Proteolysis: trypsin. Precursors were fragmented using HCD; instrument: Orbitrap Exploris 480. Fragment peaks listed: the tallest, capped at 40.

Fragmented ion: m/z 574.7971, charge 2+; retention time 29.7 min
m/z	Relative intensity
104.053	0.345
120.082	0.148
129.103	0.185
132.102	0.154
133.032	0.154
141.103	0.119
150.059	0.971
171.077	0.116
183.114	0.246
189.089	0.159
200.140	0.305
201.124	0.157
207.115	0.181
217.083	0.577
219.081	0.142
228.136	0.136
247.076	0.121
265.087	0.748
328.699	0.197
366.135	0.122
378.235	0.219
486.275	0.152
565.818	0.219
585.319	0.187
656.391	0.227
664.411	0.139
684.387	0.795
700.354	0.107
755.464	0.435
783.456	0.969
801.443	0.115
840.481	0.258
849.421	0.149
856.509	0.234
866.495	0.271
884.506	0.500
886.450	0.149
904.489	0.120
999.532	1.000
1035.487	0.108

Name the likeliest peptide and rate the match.
1. LWREVVTDM [0.99]

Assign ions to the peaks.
{"b8": 999.532, "y1": 150.059, "b6": 783.456, "b5": 684.387, "y2": 265.087, "internal-TD": 217.083, "b7": 884.506, "a6": 755.464, "Imm-M": 104.053, "b7-H2O": 866.495, "internal-VT-H2O": 183.114, "a7": 856.509, "a5": 656.391, "b4": 585.319, "internal-TD-CO": 189.089, "internal-VT": 201.124, "y7": 849.421, "y3": 366.135, "y2-H2O": 247.076}

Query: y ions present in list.
y1, y2, y3 and y7.

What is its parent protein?
3-isopropylmalate dehydrogenase (leuB, A0A1M6E4N2, Desulfofundulus thermosubterraneus), residues 200 to 208.